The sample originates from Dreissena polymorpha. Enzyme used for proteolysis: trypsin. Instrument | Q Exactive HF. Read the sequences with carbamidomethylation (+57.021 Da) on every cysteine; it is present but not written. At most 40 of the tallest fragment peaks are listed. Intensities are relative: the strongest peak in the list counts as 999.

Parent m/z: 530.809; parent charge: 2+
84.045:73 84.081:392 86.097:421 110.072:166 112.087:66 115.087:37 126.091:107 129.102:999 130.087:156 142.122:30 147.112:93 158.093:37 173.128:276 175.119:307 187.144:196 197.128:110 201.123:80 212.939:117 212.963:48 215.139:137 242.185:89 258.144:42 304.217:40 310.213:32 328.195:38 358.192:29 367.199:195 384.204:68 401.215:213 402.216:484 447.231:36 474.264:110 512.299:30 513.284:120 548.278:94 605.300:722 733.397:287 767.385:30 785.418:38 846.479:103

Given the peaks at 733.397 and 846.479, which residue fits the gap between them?
Observed 113.082, residue mass 113.084, matched to leucine or isoleucine (L/I).

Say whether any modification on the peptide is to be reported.
No, none to report.

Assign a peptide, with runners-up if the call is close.
LTLKGTGTGGR
Estimated probability: 0.99

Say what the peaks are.
- K-NH3 immonium, 84.081
- L/I immonium, 86.097
- R-NH3 immonium, 112.087
- y1-NH3, 158.093
- y1, 175.119
- a2, 187.144
- b2-H2O, 197.128
- b2, 215.139
- LK internal, 242.185
- b3-H2O, 310.213
- y8-H2O 2+, 358.192
- y8 2+, 367.199
- y5, 447.231
- y10 2+, 474.264
- y6, 548.278
- y7, 605.300
- y8, 733.397
- y9, 846.479